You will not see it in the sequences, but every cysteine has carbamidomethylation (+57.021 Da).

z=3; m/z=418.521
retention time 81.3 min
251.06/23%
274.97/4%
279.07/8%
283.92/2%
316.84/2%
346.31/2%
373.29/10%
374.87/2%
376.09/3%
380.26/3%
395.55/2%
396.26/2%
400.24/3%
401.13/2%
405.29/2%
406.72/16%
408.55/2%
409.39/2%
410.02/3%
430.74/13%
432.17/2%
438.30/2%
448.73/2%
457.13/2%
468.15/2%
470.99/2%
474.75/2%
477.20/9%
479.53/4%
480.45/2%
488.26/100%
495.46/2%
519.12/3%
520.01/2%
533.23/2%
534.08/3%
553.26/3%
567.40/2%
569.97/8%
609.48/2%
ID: DYDDLHFYR[Label:13C(6)15N(4)], probability 99%
Matched intensity: 67%
Protein: Phage cI-like repressor (NWMN_1921, A0A0H3KDZ7)
Protein's organism: Staphylococcus aureus
Neutral mass: 1252.541 Da
Interpreted peaks: 251.06 is a2 | 279.07 is b2 | 316.84 is y4(2+) | 373.29 is y5(2+) | 376.09 is b3-H2O | 430.74 is y6(2+) | 477.20 is y3-H2O | 488.26 is y7(2+) | 569.97 is y8(2+)

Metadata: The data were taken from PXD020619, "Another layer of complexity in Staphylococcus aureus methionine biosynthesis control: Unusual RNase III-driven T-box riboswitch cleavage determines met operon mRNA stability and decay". The analysed material came from Staphylococcus aureus subsp. aureus str. Newman. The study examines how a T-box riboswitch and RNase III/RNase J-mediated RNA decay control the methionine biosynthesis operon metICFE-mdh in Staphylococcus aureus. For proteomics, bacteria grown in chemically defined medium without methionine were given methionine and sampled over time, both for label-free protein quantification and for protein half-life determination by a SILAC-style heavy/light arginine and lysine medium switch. For digestion, trypsin was used. Peptide fragmentation: CID. The fragment scans are low resolution (about ±0.5 m/z).